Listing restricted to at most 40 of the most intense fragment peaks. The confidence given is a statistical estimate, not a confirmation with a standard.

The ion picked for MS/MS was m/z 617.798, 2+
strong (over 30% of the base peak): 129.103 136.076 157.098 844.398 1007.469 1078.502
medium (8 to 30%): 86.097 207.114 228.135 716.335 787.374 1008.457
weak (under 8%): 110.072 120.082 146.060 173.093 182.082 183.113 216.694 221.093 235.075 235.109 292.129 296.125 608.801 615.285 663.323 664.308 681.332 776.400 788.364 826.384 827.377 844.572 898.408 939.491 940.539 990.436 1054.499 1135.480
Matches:
- GVAYGATRYNY: near certain
Modified residues: none | Calculated mass: 1233.5778 Da | Bonds covered: 9 of 10 | Neutral mass: 1233.581 Da | Residues the ladder does not order: G1-V2
Interpreted peaks:
- y1, 182.08
- y2, 296.13
- y4, 615.29
- y5, 716.34
- y6, 787.37
- y7, 844.40
- y8, 1007.47
- y9, 1078.50
- b2, 157.10
- b3, 228.14
- b8, 776.40
- y7-H2O, 826.38
- y7-NH3, 827.38
- y8-NH3, 990.44
- a2, 129.10
- precursor-H2O++, 608.80
- int. AT, 173.09
- int. AY-CO, 207.11
- int. YG, 221.09
- int. AY, 235.11
- int. AYG, 292.13
- immonium Y, 136.08

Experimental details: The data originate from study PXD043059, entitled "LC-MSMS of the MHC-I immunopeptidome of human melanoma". Material from Homo sapiens was analysed. Digestion: none; peptides measured without protease treatment. Mass spectrometer used: orbitrap.